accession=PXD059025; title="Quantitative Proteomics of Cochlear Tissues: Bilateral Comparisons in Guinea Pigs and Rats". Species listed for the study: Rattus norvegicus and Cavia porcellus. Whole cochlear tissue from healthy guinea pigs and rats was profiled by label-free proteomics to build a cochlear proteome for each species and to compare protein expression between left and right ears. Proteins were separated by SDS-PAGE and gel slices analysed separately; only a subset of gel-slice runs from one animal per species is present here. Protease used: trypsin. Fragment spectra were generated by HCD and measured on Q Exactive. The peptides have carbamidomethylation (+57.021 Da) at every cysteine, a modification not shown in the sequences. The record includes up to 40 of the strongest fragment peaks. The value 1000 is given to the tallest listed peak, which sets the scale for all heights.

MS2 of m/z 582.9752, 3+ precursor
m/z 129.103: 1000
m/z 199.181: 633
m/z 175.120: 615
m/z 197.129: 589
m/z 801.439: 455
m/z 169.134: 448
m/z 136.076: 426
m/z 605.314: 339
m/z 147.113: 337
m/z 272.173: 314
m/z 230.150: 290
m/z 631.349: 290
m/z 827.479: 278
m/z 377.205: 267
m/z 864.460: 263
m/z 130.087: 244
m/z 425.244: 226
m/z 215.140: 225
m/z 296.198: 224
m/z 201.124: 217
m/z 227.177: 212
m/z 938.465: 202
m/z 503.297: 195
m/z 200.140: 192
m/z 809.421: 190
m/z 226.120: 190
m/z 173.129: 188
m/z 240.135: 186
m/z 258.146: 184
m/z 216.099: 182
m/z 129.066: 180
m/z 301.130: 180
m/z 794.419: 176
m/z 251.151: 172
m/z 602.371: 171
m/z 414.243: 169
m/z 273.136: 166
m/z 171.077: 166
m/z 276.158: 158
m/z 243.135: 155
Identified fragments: 276.158 y2 +KE; 377.205 y3 +T; 605.314 y5 +VE; 801.439 y7 +PV; 258.146 y2-H2O; 240.135 b2-NH3
Possible peptides: {"QKEPTNTFPVVETKE": "very likely"}
Calculated mass: 1745.8836 Da
Intensity explained: 14%
Protein match: Gap junction protein (GJC3, H0VLP6)
Species: Cavia porcellus
Precursor neutral mass: 1745.904 Da
Residues the ladder does not order: Q1-F8, P9-V10, V11-E12, K14-E15